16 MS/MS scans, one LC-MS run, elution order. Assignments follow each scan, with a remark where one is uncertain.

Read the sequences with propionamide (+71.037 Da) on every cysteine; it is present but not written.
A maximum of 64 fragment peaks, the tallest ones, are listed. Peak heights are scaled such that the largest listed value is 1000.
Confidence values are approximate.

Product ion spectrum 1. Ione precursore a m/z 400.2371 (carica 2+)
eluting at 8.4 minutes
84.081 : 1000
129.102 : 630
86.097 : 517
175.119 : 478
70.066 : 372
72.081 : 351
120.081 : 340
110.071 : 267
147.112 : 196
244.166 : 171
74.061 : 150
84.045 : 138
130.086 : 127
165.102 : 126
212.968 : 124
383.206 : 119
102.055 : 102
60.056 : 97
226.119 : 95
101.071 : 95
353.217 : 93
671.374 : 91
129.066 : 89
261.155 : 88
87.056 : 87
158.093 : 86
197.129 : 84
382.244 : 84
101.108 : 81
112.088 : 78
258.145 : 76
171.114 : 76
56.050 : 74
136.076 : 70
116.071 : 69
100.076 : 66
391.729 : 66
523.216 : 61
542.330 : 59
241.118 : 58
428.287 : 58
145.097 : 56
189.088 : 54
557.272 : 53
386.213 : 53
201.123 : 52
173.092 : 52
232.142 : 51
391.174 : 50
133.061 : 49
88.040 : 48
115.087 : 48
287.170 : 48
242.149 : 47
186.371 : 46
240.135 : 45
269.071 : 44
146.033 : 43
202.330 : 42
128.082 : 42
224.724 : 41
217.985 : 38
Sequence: KEPIANK (low); QILSNPK (very low)
More than one peptide fits the precursor and some of the fragments.
Precursor neutral mass: 798.460 Da
Explained peaks under the best match:
imm. P	70.066
imm. E-H2O	84.045
imm. K-NH3	84.081
imm. L/I	86.097
imm. N	87.056
a1	101.108
imm. E	102.055
y1-H2O	129.102
y1-NH3	130.086
y1	147.112
b2-H2O	240.135
b2-NH3	241.118
b2	258.145
y2	261.155
p-NH3²⁺	391.729
y5	542.330
y6	671.374

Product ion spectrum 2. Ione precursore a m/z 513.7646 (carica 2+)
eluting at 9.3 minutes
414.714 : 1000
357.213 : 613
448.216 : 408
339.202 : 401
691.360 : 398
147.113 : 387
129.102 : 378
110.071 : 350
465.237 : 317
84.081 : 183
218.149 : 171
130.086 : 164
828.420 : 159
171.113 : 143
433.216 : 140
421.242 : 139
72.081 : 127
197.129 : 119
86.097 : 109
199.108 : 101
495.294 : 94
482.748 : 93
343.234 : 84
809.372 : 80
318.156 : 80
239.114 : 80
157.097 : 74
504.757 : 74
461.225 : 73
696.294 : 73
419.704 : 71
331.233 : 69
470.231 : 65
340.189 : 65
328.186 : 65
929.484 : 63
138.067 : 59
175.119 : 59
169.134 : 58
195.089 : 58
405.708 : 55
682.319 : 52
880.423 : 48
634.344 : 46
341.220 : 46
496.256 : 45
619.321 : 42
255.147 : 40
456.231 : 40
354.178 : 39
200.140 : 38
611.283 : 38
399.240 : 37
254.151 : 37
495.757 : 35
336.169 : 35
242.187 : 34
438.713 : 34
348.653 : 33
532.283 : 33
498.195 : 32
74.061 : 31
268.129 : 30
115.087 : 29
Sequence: no peptide assigned
Precursor neutral mass: 1025.515 Da

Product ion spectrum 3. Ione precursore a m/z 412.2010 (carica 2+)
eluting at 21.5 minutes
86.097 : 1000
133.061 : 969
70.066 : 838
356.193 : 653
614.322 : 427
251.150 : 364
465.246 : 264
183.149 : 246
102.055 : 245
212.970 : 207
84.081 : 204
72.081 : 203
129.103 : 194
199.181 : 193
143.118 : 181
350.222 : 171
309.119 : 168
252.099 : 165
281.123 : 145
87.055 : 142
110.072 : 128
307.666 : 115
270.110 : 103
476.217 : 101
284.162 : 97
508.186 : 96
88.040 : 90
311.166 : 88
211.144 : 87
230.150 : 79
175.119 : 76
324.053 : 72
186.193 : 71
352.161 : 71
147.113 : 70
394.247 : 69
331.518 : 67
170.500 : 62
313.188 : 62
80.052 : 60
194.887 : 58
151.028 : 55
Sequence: unidentified
Precursor neutral mass: 822.387 Da

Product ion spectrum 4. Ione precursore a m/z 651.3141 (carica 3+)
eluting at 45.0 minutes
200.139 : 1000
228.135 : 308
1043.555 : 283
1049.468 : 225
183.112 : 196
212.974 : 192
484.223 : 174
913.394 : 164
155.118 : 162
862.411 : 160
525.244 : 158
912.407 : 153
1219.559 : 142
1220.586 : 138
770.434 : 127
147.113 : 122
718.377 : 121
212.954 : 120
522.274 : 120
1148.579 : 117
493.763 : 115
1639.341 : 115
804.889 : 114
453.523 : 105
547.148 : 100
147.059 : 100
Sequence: no reliable match
Precursor neutral mass: 1950.920 Da

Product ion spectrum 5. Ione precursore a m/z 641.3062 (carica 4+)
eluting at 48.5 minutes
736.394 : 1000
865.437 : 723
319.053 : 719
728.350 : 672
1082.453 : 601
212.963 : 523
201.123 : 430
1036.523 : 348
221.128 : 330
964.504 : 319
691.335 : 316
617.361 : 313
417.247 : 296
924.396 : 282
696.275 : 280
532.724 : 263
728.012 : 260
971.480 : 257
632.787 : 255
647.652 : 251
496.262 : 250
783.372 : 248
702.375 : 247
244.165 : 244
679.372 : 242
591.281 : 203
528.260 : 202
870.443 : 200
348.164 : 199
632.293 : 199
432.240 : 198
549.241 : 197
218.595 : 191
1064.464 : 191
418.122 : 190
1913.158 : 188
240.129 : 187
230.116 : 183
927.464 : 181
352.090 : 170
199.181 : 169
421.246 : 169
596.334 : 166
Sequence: unassigned
Precursor neutral mass: 2561.196 Da

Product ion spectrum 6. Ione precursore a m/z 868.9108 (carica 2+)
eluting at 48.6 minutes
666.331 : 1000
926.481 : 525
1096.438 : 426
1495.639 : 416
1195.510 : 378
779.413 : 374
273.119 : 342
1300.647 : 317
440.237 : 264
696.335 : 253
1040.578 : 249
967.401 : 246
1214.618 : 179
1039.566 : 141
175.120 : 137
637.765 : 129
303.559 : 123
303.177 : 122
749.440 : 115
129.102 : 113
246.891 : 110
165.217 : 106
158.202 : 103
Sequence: no peptide assigned
Precursor neutral mass: 1735.807 Da
Part of the spectrum fits: SGQYSCIFLPEHAGR (2+, m/z 868.41): y1 175.120, b3 273.119, y3 303.177, y4 440.237, y6 666.331, y7 779.413, y8 926.481, y9 1039.566, y11 1300.647

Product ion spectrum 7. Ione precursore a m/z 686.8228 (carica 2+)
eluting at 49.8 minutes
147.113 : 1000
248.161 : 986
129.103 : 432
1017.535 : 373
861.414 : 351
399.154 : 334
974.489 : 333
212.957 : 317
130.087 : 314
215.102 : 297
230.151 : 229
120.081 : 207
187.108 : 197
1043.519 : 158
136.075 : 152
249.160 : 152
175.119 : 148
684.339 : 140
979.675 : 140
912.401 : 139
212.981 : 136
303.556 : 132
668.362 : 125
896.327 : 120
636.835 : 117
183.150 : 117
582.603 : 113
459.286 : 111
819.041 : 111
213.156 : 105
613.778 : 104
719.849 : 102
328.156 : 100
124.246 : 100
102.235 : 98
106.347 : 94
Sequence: unassigned
Precursor neutral mass: 1371.631 Da

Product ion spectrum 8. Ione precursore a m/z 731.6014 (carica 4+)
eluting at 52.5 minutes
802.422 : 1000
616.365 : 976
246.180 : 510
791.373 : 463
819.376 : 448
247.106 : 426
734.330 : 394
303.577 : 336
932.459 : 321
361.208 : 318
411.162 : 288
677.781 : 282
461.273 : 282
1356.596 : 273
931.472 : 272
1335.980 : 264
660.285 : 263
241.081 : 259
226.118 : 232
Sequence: unidentified
Precursor neutral mass: 2922.376 Da

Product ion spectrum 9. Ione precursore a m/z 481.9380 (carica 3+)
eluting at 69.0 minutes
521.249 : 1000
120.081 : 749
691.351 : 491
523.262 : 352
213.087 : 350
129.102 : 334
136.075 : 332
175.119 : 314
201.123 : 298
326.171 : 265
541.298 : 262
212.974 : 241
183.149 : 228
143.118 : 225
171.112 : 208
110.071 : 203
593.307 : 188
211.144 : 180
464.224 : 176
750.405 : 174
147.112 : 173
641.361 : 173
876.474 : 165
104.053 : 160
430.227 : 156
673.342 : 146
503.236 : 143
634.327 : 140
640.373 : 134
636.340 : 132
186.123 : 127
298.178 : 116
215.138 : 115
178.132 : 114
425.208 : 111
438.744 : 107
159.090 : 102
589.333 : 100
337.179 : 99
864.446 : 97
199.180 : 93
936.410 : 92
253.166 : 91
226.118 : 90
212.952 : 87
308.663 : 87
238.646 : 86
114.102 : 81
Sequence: not identified
Precursor neutral mass: 1442.792 Da

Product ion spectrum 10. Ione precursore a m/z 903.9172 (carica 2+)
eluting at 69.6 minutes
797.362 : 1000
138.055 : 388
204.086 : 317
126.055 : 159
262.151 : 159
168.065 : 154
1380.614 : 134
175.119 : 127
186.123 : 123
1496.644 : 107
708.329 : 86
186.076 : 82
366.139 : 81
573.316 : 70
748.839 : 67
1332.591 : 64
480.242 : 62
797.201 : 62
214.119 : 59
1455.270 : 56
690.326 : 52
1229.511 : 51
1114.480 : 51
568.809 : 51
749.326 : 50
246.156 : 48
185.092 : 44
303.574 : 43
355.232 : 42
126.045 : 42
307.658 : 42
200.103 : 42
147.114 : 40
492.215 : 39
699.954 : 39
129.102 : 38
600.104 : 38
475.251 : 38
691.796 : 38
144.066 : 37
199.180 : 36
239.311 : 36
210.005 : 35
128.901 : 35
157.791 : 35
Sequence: NVPPGLDEYNPFSDSR (high)
Calculated mass: 1805.8220 Da
Intensity explained: 43%
Precursor neutral mass: 1805.820 Da
Explained peaks:
y1	175.119
a2	186.123
b2	214.119
y2	262.151
int. PPGLD	480.242
y6-H2O	690.326
y12-NH3²⁺	691.796
y6	708.329
y13²⁺	748.839
y14²⁺	797.362
y9	1114.480
y10	1229.511

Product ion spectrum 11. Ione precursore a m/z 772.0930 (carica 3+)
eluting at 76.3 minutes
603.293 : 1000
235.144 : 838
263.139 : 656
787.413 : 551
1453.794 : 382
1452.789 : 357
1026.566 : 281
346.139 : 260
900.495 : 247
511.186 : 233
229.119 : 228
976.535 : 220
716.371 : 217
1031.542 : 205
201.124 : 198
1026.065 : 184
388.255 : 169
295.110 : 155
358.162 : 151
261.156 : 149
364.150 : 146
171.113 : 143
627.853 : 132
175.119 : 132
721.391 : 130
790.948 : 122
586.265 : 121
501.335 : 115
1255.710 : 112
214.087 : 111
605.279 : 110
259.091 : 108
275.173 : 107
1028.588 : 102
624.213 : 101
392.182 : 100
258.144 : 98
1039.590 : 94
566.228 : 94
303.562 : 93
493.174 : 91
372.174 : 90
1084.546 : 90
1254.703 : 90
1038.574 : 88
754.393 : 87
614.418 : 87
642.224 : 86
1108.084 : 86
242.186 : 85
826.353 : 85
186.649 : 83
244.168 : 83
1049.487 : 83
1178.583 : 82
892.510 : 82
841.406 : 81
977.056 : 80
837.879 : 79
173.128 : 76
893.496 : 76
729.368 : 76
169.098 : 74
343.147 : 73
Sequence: no confident match
Precursor neutral mass: 2313.257 Da
Part of the spectrum fits: DTFM[Oxidation]MIALPNMNK (2+, m/z 771.36): y2 261.156, b3 364.150, b4 511.186, y5 603.293, b5 642.224, y6 716.371, y7 787.413, b7 826.353, y8 900.495, y9 1031.542

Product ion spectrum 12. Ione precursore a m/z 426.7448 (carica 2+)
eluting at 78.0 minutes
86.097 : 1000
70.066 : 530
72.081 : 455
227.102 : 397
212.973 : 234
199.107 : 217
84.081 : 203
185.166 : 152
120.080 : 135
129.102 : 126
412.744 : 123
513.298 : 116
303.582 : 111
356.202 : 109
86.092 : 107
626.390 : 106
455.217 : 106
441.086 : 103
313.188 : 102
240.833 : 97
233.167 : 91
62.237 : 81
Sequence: none found
Precursor neutral mass: 851.475 Da

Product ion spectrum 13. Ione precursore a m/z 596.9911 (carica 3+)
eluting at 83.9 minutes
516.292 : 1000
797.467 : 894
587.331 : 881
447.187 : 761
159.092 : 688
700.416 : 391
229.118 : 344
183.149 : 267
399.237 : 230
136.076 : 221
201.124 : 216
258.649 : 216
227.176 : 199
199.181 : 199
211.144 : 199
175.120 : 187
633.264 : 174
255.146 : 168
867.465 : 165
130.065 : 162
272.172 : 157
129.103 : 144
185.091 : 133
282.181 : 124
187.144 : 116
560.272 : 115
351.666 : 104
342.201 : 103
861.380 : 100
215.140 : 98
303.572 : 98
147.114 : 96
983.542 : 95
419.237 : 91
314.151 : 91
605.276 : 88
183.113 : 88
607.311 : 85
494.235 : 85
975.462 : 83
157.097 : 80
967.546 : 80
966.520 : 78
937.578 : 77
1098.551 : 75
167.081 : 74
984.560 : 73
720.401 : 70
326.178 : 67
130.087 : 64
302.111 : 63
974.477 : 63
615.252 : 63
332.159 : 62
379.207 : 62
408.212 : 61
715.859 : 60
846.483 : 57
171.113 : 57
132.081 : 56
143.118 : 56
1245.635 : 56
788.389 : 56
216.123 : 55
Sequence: none found
Precursor neutral mass: 1787.951 Da

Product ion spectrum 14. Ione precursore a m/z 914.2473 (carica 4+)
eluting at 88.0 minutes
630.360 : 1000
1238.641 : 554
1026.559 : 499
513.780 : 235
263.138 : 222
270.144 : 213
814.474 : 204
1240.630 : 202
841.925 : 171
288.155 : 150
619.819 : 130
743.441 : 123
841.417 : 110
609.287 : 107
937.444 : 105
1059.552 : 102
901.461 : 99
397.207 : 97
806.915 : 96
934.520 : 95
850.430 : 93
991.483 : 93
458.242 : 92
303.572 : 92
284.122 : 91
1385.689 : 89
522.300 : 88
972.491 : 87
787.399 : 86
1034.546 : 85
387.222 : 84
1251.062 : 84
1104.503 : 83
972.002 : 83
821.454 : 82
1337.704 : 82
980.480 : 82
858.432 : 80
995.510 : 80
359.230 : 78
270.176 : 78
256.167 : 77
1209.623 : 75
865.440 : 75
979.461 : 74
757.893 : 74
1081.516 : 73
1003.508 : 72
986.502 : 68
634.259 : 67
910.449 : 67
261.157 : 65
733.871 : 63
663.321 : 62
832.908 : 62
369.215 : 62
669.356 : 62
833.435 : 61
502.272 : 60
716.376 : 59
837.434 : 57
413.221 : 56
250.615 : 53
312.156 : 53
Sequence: unidentified
Precursor neutral mass: 3652.960 Da

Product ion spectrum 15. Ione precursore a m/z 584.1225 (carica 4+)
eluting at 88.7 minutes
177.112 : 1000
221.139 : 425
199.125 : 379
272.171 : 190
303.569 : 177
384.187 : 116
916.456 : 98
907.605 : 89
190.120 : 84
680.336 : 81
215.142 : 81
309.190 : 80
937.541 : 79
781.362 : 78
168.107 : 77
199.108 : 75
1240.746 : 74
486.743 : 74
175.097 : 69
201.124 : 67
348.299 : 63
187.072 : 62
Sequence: none found
Precursor neutral mass: 2332.461 Da

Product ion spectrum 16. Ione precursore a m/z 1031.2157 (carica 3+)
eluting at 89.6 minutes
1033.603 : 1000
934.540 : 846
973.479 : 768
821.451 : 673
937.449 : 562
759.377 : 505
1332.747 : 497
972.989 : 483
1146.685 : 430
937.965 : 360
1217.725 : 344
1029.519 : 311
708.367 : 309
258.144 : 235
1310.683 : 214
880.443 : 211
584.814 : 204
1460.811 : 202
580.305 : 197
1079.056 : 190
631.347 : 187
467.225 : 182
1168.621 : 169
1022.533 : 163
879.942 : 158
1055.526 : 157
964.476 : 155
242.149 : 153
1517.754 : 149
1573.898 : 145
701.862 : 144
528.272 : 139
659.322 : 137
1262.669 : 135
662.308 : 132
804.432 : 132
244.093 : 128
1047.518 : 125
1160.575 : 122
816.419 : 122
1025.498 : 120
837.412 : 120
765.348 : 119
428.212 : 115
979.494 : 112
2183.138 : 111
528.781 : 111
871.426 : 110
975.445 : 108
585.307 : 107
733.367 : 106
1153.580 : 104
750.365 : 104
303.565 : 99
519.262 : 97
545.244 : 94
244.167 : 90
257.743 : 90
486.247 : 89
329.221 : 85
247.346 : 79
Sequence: not identified
Precursor neutral mass: 3090.625 Da

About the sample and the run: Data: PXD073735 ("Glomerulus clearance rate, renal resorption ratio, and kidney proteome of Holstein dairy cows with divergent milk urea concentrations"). Sample: Bos taurus. Sample conditions: strain: German Holstein; material: kidney cortex and medulla; medium: total mixed ration, 15% crude protein. Proteolysis: trypsin. Instrument for these spectra: Q Exactive HF.